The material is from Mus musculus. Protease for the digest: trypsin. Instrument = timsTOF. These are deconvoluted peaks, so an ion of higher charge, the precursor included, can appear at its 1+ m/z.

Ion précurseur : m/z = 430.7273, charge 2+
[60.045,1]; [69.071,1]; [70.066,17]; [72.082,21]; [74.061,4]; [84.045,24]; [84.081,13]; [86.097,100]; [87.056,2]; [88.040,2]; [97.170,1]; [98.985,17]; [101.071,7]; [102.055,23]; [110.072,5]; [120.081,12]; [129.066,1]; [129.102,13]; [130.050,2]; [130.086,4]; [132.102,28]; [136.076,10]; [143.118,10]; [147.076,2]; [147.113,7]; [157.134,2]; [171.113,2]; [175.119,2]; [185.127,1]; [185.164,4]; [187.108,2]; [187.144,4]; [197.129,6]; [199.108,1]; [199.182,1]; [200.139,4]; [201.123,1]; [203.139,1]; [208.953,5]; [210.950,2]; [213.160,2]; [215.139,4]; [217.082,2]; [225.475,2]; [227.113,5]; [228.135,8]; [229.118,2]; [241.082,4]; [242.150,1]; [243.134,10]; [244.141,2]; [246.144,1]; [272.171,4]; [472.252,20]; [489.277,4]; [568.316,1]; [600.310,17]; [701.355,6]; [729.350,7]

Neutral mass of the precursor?
859.440 Da, found by subtracting 1.00728 from the m/z and multiplying the difference by 2.

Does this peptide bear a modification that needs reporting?
Nope.

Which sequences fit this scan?
SRLDQEL 85% / another sequence or form 15%

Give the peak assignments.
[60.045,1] a1; [69.071,1] n/a; [70.066,17] n/a; [72.082,21] n/a; [74.061,4] n/a; [84.045,24] imm. E-H2O; [84.081,13] n/a; [86.097,100] imm. L/I; [87.056,2] n/a; [88.040,2] imm. D; [97.170,1] n/a; [98.985,17] n/a; [101.071,7] imm. Q; [102.055,23] imm. E; [110.072,5] n/a; [120.081,12] n/a; [129.066,1] n/a; [129.102,13] n/a; [130.050,2] n/a; [130.086,4] n/a; [132.102,28] y1; [136.076,10] n/a; [143.118,10] n/a; [147.076,2] n/a; [147.113,7] n/a; [157.134,2] n/a; [171.113,2] n/a; [175.119,2] n/a; [185.127,1] n/a; [185.164,4] n/a; [187.108,2] n/a; [187.144,4] n/a; [197.129,6] n/a; [199.108,1] n/a; [199.182,1] n/a; [200.139,4] n/a; [201.123,1] int. LD-CO; [203.139,1] n/a; [208.953,5] n/a; [210.950,2] n/a; [213.160,2] n/a; [215.139,4] n/a; [217.082,2] n/a; [225.475,2] n/a; [227.113,5] b2-NH3; [228.135,8] n/a; [229.118,2] int. LD; [241.082,4] n/a; [242.150,1] n/a; [243.134,10] y2-H2O; [244.141,2] b2; [246.144,1] n/a; [272.171,4] n/a; [472.252,20] b4; [489.277,4] n/a; [568.316,1] n/a; [600.310,17] b5; [701.355,6] a6; [729.350,7] b6

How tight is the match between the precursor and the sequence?
The calculated value is m/z 430.7272, and the resulting error is +0.1 ppm.

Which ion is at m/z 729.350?
The ion b6 accounts for m/z 729.350: the first 6 residues (SRLDQE), charge 1+.